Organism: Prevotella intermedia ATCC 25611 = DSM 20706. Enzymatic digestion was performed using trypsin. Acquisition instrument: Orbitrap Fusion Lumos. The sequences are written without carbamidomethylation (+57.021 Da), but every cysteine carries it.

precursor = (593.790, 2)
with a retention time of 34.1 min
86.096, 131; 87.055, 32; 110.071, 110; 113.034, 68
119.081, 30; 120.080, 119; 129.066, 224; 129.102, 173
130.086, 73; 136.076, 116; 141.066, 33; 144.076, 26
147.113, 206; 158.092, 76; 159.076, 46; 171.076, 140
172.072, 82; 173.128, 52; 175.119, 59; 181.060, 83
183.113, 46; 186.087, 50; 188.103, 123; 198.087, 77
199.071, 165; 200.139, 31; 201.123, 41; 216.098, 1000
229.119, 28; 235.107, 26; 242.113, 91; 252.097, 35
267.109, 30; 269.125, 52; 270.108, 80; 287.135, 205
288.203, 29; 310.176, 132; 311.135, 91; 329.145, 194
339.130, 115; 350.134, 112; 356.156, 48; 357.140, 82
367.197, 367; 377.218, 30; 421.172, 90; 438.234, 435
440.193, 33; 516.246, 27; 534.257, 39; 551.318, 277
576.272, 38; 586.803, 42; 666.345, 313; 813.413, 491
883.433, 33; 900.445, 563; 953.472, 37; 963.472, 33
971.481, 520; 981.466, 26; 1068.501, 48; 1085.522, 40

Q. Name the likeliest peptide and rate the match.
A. TNASFDIAGYK
How sure: secure, 99%

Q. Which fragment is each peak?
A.
- 86.10: immonium L/I
- 87.06: immonium N
- 120.08: immonium F
- 129.07: internal AG
- 129.10: y1-H2O
- 130.09: y1-NH3
- 136.08: immonium Y
- 141.07: internal AS-H2O
- 147.11: y1
- 158.09: internal NA-CO
- 159.08: internal AS
- 186.09: internal NA
- 188.10: a2
- 198.09: b2-H2O
- 199.07: b2-NH3
- 201.12: internal DI-CO
- 216.10: b2
- 229.12: internal DI
- 235.11: internal SF
- 269.13: b3-H2O
- 270.11: b3-NH3
- 287.14: b3
- 310.18: y2
- 350.13: internal SFD
- 356.16: b4-H2O
- 357.14: b4-NH3
- 367.20: y3
- 421.17: internal ASFD
- 438.23: y4
- 534.26: y10-H2O(2+)
- 551.32: y5
- 666.35: y6
- 813.41: y7
- 900.45: y8
- 953.47: y9-H2O
- 971.48: y9
- 1068.50: y10-NH3
- 1085.52: y10

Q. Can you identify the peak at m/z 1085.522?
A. The signal at m/z 1085.522 is annotated y10: the last 10 residues (NASFDIAGYK), charge 1+.

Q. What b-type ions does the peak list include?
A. b2 and b3.

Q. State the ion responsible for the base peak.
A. The ion b2 accounts for m/z 216.098: the first 2 residues (TN), charge 1+.